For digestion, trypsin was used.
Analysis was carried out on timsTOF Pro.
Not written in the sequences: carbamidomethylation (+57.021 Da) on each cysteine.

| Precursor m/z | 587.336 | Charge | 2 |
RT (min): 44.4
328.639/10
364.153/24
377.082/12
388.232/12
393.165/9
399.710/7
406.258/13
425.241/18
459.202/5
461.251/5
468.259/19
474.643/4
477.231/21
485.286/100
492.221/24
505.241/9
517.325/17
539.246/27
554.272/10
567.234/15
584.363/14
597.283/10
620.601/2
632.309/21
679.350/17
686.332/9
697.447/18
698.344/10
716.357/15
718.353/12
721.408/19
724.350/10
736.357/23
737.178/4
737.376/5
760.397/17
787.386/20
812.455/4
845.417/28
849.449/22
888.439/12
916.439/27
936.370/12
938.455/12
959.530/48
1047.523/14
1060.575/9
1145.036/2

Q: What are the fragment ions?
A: 388.23: y4, 485.29: y5, 584.36: y6, 697.45: y7, 812.46: y8, 959.53: y9, 1060.58: y10, 477.23: b4, 468.26: y5-NH3, 364.15: int(TFD), 425.24: int(DLVP)

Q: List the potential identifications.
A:
* LTFDLVPGGVR | 99%